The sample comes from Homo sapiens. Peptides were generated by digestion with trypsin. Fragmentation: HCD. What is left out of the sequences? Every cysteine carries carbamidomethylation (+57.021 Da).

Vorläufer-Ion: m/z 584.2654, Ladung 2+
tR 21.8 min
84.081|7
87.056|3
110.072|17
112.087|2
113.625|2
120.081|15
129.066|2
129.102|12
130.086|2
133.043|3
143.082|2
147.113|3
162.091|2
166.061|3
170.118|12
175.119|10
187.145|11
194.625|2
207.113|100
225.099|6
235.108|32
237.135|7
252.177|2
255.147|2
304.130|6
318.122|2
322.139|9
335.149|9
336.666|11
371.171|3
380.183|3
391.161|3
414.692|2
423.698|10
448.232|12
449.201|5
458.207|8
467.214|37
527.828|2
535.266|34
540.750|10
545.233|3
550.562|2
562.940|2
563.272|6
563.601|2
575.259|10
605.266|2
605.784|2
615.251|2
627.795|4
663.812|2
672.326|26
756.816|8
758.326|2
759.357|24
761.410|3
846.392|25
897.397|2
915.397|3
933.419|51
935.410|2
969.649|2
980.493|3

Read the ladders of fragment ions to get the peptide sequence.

Neutral precursor mass: 1166.516 Da, from m/z 584.2654 at charge 2+.

y ladder as read from the C-terminus, with water plus a proton (19.018) as the base:
y1 175.119: +156.101 = R
y2 335.149: +160.030 = C(+57.02)
y3 448.232: +113.083 = L/I
y4 535.266: +87.034 = S
y5 672.326: +137.060 = H
y6 759.357: +87.031 = S
y7 846.392: +87.035 = S
y8 933.419: +87.027 = S
Subtracting the last y ion from MH+: 234.10 = tentatively A + Y, or F + S, or H + P, order unknown

b ladder from the N-terminus, baseline proton = 1.007:
b2 235.108: +234.101 = tentatively A + Y, or F + S, or H + P, order unknown
b3 322.139: +87.031 = S

Putting the steps together: <gap 234.101>SSSHSLCR. This is not a full sequence. Mass does not tell L from I, so L stands for either.

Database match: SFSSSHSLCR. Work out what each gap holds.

234.101: SF, 234.100 by calculation
The peptide's calculated mass is 1166.514 Da.

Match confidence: confident, 99%
Assignments:
mz,ion
175.119,y1
335.149,y2
448.232,y3
535.266,y4
672.326,y5
336.666,y5²⁺
759.357,y6
380.183,y6²⁺
846.392,y7
423.698,y7²⁺
933.419,y8
467.214,y8²⁺
540.750,y9²⁺
235.108,b2
322.139,b3
318.122,y2-NH3
414.692,y7-H2O²⁺
458.207,y8-H2O²⁺
304.130,b3-H2O
391.161,b4-H2O
615.251,b6-H2O
207.113,a2
575.259,precursor-H2O²⁺
225.099,internal SH
110.072,imm H
112.087,imm R-NH3
120.081,imm F
133.043,imm C(cam)